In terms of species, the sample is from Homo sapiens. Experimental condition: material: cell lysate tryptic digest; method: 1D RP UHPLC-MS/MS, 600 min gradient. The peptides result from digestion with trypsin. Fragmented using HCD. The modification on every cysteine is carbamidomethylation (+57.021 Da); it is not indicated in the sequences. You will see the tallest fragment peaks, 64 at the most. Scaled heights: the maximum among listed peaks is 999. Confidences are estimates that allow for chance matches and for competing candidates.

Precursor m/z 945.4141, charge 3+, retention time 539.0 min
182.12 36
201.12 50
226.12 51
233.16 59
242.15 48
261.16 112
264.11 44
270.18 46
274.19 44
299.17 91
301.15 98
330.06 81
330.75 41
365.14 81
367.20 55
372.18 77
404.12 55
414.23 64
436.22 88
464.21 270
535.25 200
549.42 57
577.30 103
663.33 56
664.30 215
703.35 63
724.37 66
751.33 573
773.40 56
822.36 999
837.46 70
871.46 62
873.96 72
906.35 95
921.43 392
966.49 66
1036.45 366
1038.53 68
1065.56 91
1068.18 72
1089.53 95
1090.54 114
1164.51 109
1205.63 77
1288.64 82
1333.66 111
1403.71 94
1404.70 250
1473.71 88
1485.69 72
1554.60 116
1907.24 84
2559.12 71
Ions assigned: y4 at 535.25, y5 at 664.30, y6 at 751.33, y7 at 822.36, y8 at 921.43, y9 at 1036.45, y10 at 1164.51, y13 at 1554.60, b3 at 365.14, b4 at 464.21, b5 at 577.30, b6 at 724.37, b7 at 837.46, b8 at 966.49, b9 at 1065.56, a4 at 436.22, IF-CO internal at 233.16, IF internal at 261.16, SNV internal at 301.15, DCQ internal at 404.12, SNVI internal at 414.23
Best match: YSNVIFLEVDVDDCQDVASECEVK at M+1 (confidence 0.90)
Modifications: only the fixed ones; Chemical formula: C120H185N29O46S2; From protein: Thioredoxin (TXN, P10599); Position in protein: 49-72; Species: Homo sapiens